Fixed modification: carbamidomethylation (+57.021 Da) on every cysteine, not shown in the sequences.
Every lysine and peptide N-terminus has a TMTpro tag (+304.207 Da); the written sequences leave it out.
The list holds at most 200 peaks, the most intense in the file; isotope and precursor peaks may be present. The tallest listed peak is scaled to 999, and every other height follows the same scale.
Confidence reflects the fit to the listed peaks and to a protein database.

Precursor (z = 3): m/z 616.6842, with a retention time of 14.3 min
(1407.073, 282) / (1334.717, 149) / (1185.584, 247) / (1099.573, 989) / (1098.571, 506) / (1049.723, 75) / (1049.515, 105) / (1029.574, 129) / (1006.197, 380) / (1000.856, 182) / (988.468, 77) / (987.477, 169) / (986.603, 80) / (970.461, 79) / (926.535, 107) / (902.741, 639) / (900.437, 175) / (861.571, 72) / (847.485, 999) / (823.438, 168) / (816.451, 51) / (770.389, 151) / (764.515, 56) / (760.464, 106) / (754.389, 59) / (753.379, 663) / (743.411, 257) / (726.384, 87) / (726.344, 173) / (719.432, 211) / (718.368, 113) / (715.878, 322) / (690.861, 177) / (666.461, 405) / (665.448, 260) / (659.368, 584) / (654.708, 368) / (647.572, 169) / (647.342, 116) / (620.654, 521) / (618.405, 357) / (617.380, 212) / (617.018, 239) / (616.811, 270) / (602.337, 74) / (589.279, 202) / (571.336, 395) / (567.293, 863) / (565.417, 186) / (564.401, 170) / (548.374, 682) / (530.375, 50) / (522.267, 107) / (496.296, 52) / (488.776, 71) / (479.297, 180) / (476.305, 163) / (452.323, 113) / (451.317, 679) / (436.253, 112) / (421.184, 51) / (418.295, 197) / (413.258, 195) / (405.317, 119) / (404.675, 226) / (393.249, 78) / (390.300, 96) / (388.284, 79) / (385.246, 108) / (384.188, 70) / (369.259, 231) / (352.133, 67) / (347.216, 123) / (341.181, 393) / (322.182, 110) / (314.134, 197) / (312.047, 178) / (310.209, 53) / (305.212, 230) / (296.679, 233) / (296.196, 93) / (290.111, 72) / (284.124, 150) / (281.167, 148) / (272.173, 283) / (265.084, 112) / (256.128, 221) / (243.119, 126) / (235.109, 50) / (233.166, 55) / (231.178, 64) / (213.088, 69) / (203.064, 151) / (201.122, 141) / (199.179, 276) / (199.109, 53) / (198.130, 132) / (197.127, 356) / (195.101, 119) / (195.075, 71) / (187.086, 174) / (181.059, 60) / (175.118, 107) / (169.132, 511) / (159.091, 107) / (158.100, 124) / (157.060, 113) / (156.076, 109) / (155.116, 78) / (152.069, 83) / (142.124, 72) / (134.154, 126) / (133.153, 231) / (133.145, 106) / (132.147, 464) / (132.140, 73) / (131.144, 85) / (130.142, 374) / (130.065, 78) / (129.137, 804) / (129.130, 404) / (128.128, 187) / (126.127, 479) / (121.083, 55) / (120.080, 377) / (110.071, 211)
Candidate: MMWFSPVTLK (prob. 99%)
Modified residues: only the fixed ones | Molecular formula: C75[13C]14H140N14[15N]4O19S2 | Precursor mass error: -1.5 ppm | Explained intensity: 28% | From protein: Aldehyde oxidase (AOX1, Q06278) | Protein positions: 241-250 | Taxon: Homo sapiens | Precursor neutral mass: 1847.031 Da | Residues the ladder does not order: none
Annotated peaks: imm. F = 120.08, imm. F iso1 = 121.08, reporter ion = 126.13, reporter ion = 128.13, reporter ion = 129.13, reporter ion = 129.14, reporter ion = 130.14, reporter ion = 131.14, reporter ion = 132.14, reporter ion = 132.15, reporter ion = 133.15, reporter ion = 133.15, reporter ion = 134.15, imm. W = 159.09, intact tag = 305.21, b1 = 436.25, y1 = 451.32, y1 iso1 = 452.32, y2 = 564.40, b2 = 567.29, y3 = 665.45, b3 = 753.38, b3 iso1 = 754.39, y4 = 764.52, y5 = 861.57, b4 = 900.44, b5 = 987.48

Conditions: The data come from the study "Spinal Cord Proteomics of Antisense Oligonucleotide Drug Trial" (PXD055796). Biological source: Homo sapiens. Digested with trypsin. The measurements used Orbitrap Astral as the mass spectrometer and HCD for fragmentation.